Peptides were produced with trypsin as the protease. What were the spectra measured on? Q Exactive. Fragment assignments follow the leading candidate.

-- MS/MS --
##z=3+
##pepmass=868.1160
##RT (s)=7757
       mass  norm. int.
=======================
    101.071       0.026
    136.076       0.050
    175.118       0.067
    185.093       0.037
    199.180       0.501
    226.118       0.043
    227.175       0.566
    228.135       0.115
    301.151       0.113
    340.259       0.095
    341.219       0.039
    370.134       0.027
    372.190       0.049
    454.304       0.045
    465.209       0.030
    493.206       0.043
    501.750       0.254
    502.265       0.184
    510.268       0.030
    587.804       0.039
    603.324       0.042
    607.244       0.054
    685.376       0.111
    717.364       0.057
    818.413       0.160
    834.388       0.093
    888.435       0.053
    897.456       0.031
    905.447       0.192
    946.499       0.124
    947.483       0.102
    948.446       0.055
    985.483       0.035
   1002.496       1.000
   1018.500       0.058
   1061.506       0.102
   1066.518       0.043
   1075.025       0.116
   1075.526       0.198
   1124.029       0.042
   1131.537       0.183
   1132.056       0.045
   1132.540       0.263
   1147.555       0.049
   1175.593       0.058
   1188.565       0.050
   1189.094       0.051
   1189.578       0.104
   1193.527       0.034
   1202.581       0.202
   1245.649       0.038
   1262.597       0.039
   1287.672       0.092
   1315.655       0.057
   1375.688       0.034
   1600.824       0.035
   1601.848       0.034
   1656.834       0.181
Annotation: y4+ = 502.265; y5+ = 603.324; y6+ = 717.364; y7+ = 818.413; y8+ = 905.447; y9+ = 1002.496; y9++ = 501.750; y10+ = 1131.537; y11+ = 1202.581; y12+ = 1315.655; y15+ = 1656.834; y16++ = 897.456; y19++ = 1075.025; y20++ = 1132.056; y21++ = 1188.565; b2+ = 227.175; b3+ = 340.259; b4+ = 454.304; b8+ = 946.499; b10++ = 587.804; b11+ = 1287.672; b14+ = 1600.824; y9-NH3+ = 985.483; y16-H2O++ = 888.435; y19-NH3++ = 1066.518; a2+ = 199.180; int(PS) = 185.093; int(IN) = 228.135; int(LIN) = 341.219; int(PEEH) = 493.206; imm Q = 101.071; y19++ M+1 = 1075.526
Suggested sequence: LLINPEEHPMLIAEPSTNTGQQR[Methyl] - 0.60 / something else - 0.40
Precursor neutral mass: 2601.326 Da